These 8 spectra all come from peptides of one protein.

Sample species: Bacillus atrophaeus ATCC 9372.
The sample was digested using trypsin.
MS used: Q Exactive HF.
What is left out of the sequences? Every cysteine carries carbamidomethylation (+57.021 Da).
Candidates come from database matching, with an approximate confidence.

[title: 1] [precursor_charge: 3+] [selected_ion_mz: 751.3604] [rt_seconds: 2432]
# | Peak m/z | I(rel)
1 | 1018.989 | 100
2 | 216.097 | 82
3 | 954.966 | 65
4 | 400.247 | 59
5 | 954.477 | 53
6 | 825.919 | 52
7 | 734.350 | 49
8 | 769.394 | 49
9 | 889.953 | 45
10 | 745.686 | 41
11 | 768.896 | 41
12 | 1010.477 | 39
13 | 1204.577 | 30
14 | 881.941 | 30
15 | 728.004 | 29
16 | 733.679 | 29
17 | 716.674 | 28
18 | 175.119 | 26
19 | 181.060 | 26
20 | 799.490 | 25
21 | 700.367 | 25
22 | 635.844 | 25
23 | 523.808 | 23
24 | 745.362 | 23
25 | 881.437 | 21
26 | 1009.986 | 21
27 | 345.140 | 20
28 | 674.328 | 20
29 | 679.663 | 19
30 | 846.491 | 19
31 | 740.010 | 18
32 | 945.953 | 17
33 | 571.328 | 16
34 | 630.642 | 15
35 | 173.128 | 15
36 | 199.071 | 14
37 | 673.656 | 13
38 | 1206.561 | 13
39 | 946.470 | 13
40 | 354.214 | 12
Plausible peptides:
1. SQEEQNHEELNDQLQVRR (prob. 0.99)
Ion assignments: 1018.989 y16(2+), 216.097 b2, 400.247 y6(2+), 954.477 y15(2+), 825.919 y13(2+), 769.394 y12(2+) 13C, 889.953 y14(2+), 745.686 p-NH3(3+), 768.896 y12(2+), 1010.477 y16-NH3(2+), 881.941 y14-NH3(2+) 13C, 175.119 y1, 799.490 y6, 700.367 y11(2+), 635.844 y10(2+), 745.362 p-H2O(3+), 881.437 y14-NH3(2+), 1009.986 y16-H2O(2+), 345.140 b3, 679.663 y16(3+), 945.953 y15-NH3(2+), 571.328 y9(2+), 199.071 b2-NH3

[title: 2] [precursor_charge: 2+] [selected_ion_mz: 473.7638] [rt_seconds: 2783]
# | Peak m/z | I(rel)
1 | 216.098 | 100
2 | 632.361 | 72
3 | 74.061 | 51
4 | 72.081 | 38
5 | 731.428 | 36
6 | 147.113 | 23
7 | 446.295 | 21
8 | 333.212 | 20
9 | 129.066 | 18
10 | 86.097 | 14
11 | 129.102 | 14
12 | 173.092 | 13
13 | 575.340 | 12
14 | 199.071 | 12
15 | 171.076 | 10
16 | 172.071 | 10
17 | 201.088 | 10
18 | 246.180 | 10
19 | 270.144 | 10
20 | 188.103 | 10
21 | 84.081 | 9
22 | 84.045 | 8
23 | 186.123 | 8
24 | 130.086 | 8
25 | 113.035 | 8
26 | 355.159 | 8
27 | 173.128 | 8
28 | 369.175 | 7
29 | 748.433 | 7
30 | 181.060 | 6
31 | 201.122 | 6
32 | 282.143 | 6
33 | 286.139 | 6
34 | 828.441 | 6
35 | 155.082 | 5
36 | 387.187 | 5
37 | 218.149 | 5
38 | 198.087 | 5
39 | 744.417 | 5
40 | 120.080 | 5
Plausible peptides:
1. TNVGELSVK (prob. 0.99)
Ion assignments: 216.098 b2, 632.361 y6, 74.061 a1, 72.081 immonium V, 731.428 y7, 147.113 y1, 446.295 y4, 333.212 y3, 86.097 immonium L/I, 129.102 y1-H2O, 575.340 y5, 199.071 b2-NH3, 246.180 y2, 188.103 a2, 84.081 immonium K-NH3, 84.045 immonium E-H2O, 130.086 y1-NH3, 355.159 b4-NH3, 173.128 internal LS-CO, 201.122 internal LS, 286.139 internal VGE, 828.441 y8-NH3, 387.187 internal GELS, 198.087 b2-H2O

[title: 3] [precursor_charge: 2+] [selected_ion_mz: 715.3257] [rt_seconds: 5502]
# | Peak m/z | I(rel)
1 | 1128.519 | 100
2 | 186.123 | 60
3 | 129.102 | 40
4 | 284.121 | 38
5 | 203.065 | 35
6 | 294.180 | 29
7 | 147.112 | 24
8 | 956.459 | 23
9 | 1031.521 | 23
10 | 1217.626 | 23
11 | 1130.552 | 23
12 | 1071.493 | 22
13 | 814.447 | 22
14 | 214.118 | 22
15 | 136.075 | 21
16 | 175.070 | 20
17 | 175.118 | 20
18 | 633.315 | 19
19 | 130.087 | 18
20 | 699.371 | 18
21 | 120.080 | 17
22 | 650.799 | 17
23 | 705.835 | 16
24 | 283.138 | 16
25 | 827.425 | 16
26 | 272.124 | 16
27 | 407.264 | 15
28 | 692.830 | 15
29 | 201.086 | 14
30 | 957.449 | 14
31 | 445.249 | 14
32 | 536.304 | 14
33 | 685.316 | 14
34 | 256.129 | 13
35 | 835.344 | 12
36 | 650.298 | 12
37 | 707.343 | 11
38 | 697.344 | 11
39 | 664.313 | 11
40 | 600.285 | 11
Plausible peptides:
1. DSVGDEQYEIFK (prob. 0.99)
Ion assignments: 1128.519 y9, 129.102 y1-H2O, 284.121 b3-H2O, 203.065 b2, 294.180 y2, 147.112 y1, 956.459 y7, 1071.493 y8, 136.075 immonium Y, 175.070 a2, 130.087 y1-NH3, 699.371 y5, 120.080 immonium F, 827.425 y6, 272.124 internal VGD, 407.264 y3, 536.304 y4

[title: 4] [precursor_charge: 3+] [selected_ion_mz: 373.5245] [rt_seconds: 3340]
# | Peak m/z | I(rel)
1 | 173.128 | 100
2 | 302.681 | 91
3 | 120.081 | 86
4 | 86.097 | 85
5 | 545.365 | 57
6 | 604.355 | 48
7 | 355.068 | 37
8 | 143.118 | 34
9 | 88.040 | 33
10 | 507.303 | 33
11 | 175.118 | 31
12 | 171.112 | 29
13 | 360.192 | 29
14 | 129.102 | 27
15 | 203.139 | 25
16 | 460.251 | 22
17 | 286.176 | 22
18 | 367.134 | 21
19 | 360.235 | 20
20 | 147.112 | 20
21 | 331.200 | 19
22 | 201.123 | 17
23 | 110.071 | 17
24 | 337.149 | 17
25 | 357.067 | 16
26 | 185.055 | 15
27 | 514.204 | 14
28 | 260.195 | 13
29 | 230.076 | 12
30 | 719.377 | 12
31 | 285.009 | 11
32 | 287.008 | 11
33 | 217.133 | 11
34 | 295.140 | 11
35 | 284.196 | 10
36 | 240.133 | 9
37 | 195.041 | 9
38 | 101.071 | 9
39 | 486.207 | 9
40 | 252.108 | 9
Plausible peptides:
1. DNGIDPFGKR (prob. 0.99)
Ion assignments: 302.681 y5(2+), 120.081 immonium F, 86.097 immonium L/I, 604.355 y5, 143.118 internal GI-CO, 88.040 a1, 507.303 y4, 175.118 y1, 171.112 internal GI, 360.192 y6(2+), 360.235 y3, 230.076 b2, 719.377 y6

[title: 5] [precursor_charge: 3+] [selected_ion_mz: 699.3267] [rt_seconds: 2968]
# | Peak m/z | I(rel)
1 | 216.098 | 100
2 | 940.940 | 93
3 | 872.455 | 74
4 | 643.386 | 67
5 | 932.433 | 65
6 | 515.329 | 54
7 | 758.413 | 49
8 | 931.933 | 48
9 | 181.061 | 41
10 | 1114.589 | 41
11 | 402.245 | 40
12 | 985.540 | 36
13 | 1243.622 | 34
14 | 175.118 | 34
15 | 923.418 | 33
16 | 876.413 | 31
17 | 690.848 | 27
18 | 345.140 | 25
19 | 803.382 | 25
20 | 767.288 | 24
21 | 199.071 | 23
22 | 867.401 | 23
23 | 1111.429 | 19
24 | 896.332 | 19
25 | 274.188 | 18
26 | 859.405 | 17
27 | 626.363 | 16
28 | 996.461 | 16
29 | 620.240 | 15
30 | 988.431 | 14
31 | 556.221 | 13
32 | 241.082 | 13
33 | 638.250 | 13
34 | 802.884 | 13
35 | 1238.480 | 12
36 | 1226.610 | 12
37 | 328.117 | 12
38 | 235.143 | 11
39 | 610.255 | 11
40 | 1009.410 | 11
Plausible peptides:
1. SQEEQNHEELNDQLQVR (prob. 0.99)
Ion assignments: 216.098 b2, 940.940 y15(2+), 872.455 y7, 643.386 y5, 932.433 y15-NH3(2+), 515.329 y4, 758.413 y6, 931.933 y15-H2O(2+), 1114.589 y9, 402.245 y3, 985.540 y8, 1243.622 y10, 175.118 y1, 876.413 y14(2+), 690.848 y11(2+), 345.140 b3, 803.382 y13-NH3(2+), 199.071 b2-NH3, 867.401 y14-H2O(2+), 1111.429 b9, 274.188 y2, 626.363 y5-NH3, 996.461 y16-NH3(2+), 556.221 b9(2+), 802.884 y13-H2O(2+), 1226.610 y10-NH3, 328.117 b3-NH3

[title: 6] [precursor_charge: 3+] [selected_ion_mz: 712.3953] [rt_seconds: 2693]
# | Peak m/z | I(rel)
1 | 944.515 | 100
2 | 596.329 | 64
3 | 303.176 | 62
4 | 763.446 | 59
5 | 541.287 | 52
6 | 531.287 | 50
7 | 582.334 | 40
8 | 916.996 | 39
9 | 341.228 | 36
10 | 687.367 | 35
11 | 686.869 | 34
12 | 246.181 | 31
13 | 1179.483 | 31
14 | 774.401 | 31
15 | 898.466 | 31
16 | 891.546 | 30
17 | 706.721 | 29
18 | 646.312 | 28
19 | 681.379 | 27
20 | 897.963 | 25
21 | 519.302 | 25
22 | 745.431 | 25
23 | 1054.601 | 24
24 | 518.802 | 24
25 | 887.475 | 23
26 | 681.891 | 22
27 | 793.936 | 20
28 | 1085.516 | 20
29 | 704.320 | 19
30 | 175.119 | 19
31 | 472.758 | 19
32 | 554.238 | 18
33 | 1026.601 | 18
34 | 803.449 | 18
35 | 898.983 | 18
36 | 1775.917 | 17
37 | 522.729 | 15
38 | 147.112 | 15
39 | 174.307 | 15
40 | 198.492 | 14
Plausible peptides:
1. ALRPLPDKYHGLKDVEQR (prob. 0.99)
Ion assignments: 944.515 y8, 596.329 b10(2+), 303.176 y2, 763.446 b7, 541.287 y9(2+), 531.287 y4, 916.996 b16(2+), 341.228 b3, 687.367 y11(2+) 13C, 686.869 y11(2+), 774.401 y6, 898.466 y15(2+) 13C, 891.546 b8, 706.721 p-NH3(3+), 646.312 y5, 681.379 b12(2+), 897.963 y15(2+), 519.302 b9-NH3(2+), 745.431 b13(2+), 1054.601 b9, 518.802 b9-H2O(2+), 887.475 y7, 793.936 b14-H2O(2+), 175.119 y1, 472.758 y8(2+), 1026.601 a9

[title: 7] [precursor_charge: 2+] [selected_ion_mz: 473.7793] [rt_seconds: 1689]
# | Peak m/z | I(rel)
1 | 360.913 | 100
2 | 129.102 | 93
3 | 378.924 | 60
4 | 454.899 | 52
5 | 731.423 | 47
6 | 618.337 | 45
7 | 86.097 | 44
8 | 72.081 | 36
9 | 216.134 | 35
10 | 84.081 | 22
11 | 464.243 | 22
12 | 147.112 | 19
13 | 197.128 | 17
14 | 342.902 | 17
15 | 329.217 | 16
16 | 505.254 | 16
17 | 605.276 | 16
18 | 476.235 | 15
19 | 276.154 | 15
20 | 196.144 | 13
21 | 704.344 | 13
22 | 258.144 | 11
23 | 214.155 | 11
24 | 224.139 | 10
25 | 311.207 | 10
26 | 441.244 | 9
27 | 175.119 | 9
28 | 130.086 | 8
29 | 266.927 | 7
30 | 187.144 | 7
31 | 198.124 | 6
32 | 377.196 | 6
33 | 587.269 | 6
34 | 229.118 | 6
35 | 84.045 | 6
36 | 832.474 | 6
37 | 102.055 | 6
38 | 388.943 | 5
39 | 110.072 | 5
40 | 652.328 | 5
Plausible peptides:
1. SKIIQAMR (prob. 0.99)
Ion assignments: 731.423 y6, 618.337 y5, 86.097 immonium L/I, 216.134 b2, 84.081 immonium K-NH3, 329.217 b3, 505.254 y4, 311.207 b3-H2O, 175.119 y1, 198.124 b2-H2O, 377.196 y3, 84.045 immonium Q-NH3

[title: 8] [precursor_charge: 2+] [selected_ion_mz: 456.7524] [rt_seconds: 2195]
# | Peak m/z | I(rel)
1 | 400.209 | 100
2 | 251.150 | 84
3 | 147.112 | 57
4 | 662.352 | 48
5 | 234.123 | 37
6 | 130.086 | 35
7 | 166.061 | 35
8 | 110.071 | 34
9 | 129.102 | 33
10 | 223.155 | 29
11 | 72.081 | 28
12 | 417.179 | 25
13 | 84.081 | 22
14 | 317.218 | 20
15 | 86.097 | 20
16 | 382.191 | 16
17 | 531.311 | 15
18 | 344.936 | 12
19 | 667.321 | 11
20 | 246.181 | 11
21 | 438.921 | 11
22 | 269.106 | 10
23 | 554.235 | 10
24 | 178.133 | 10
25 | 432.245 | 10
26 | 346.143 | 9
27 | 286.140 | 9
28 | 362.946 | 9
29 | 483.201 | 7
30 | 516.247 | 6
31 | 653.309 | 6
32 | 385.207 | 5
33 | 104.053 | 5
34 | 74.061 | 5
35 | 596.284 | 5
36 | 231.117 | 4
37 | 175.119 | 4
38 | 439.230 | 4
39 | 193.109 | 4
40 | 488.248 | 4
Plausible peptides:
1. LHMVDAVK (prob. 0.99)
Ion assignments: 400.209 y7(2+), 251.150 b2, 147.112 y1, 662.352 y6, 130.086 y1-NH3, 110.071 immonium H, 129.102 y1-H2O, 223.155 a2, 72.081 immonium V, 417.179 internal MVDA, 84.081 immonium K-NH3, 317.218 y3, 86.097 immonium L/I, 382.191 b3, 531.311 y5, 667.321 b6, 246.181 y2, 269.106 internal HM, 432.245 y4, 346.143 internal MVD, 286.140 internal VDA, 483.201 internal HMVD, 385.207 internal VDAV, 104.053 immonium M, 596.284 b5, 231.117 internal MV

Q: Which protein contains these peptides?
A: Lysine--tRNA ligase (lysS, A0ABN3ZEX4).

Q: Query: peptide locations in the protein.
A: SQEEQNHEELNDQLQVR (2-18), SQEEQNHEELNDQLQVRR (2-19), DNGIDPFGKR (27-36), DSVGDEQYEIFK (99-110), TNVGELSVK (127-135), ALRPLPDKYHGLKDVEQR (145-162), SKIIQAMR (184-191), LHMVDAVK (323-330).

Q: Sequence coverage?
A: Covered residues: 83/499 (17%).